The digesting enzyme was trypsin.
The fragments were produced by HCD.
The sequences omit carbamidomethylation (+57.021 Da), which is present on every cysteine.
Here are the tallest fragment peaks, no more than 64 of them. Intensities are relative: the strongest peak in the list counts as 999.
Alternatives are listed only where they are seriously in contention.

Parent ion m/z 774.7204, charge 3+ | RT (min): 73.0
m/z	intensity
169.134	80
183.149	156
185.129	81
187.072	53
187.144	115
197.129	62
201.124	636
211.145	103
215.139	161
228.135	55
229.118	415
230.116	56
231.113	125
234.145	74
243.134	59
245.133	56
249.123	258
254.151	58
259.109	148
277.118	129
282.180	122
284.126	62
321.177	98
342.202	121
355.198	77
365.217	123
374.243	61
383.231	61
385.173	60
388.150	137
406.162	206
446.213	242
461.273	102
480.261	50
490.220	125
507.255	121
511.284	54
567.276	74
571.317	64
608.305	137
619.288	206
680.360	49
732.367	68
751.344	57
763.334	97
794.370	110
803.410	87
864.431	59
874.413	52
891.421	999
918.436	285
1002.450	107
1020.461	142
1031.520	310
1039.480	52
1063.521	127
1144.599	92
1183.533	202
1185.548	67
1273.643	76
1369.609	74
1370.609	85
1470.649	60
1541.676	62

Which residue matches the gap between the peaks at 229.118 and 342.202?
The gap amounts to 113.084; the matching residue is leucine or isoleucine (L/I) at residue mass 113.084.

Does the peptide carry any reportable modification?
No reportable modification.

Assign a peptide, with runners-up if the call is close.
DIITGAPIATWYEPGETWSSK
ID confidence: fairly confident

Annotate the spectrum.
183.149 is int(PI-CO), 185.129 is int(IA), 187.072 is int(GE), 187.144 is int(IT-CO), 197.129 is int(IT-H2O), 201.124 is a2, 211.145 is int(PI), 215.139 is int(IT), 229.118 is b2, 234.145 is y2, 282.180 is int(API), 284.126 is int(EPG), 321.177 is y3, 342.202 is b3, 383.231 is int(PIAT), 385.173 is int(PGET), 446.213 is y8²⁺, 507.255 is y4, 571.317 is b6, 608.305 is y5, 732.367 is int(PIATWY), 794.370 is y7, 891.421 is y8, 1002.450 is y9-H2O, 1020.461 is y9, 1183.533 is y10, 1369.609 is y11, 1370.609 is y11 iso1, 1470.649 is y12, 1541.676 is y13